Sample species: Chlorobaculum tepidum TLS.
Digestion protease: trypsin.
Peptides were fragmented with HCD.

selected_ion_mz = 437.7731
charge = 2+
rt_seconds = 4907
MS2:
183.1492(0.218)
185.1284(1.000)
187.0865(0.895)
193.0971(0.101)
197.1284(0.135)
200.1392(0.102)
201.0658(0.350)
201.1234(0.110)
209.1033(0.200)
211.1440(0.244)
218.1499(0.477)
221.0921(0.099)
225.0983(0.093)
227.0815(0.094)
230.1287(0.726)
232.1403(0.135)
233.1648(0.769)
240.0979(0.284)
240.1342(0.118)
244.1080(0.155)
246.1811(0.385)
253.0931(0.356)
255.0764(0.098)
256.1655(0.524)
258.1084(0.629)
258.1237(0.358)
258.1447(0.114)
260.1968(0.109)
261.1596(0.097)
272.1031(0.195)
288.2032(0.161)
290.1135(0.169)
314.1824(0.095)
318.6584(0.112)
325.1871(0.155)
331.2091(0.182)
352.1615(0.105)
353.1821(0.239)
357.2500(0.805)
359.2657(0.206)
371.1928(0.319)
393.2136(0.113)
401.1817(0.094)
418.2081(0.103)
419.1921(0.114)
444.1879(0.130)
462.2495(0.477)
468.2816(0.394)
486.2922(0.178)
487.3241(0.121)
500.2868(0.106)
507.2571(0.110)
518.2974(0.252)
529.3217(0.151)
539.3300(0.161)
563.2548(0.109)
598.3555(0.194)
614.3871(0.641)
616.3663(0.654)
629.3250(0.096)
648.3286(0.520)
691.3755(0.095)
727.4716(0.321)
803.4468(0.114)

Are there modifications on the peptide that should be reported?
Negative.

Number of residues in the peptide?
It contains 7 residues.

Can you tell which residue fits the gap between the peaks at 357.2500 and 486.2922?
Here the gap is 129.0422, a match for glutamate (E) with its residue mass of 129.0426.

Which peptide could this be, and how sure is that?
FLKEPIK
Confidence in the match: 98%
Alternative assignments: none in contention

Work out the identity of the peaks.
357.25  y(3)
233.16  a(2)
614.39  y(5)
468.28  y(4)-H2O
727.47  y(6)
518.30  b(4)
486.29  y(4)
260.20  y(2)
500.29  b(4)-H2O
261.16  b(2)

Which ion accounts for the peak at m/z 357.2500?
That peak, m/z 357.2500, is y(3): the last 3 residues (PIK), charge 1+.

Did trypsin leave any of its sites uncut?
The chain stayed uncut after K3, which makes 1.

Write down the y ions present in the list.
y2, y3, y4, y5 and y6.

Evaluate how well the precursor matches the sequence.
Theoretical m/z = 437.7735, thus error = -0.8 ppm.